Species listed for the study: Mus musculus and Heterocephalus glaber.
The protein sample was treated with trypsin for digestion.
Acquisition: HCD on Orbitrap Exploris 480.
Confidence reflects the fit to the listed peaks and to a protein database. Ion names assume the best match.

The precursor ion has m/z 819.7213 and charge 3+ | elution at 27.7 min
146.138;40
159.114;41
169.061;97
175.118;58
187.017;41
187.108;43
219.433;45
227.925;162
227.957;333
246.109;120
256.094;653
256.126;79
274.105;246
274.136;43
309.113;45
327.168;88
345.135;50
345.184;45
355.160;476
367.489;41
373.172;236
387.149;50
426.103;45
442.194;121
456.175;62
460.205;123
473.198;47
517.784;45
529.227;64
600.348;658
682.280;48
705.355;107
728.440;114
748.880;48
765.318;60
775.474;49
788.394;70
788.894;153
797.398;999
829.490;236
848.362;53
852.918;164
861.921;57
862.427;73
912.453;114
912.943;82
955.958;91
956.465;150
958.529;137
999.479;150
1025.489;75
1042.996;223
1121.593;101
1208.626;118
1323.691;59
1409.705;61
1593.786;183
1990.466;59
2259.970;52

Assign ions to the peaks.
175.12 → y1+
600.35 → y5+
728.44 → y6+
829.49 → y7+
958.53 → y8+
1121.59 → y9+
1208.63 → y10+
1409.71 → y12+
705.36 → y12++
748.88 → y13++
1593.79 → y14+
797.40 → y14++
861.92 → y15++
912.45 → y16++
955.96 → y17++
999.48 → y18++
1043.00 → y19++
274.11 → b3+
373.17 → b4+
460.21 → b5+
788.39 → y14-H2O++
788.89 → y14-NH3++
852.92 → y15-H2O++
169.06 → b2-H2O+
256.09 → b3-H2O+
355.16 → b4-H2O+
442.19 → b5-H2O+
529.23 → b6-H2O+
246.11 → a3+
159.11 → int SV-CO
187.11 → int SV
473.20 → int PSSNS
862.43 → y15++ isotope
956.47 → y17++ isotope

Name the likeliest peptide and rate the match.
[Acetyl]-SGSVSSSTEPSSNSYETKPTNLR [99%]

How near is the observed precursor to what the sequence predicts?
Computed m/z 819.7174, giving +4.8 ppm error.

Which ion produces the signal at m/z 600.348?
You are looking at y5+ at m/z 600.348, which corresponds to the last 5 residues (PTNLR), charge 1+.

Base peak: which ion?
The signal at m/z 797.398 corresponds to y14++, namely the last 14 residues (PSSNSYETKPTNLR), charge 2+.

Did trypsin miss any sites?
Zero.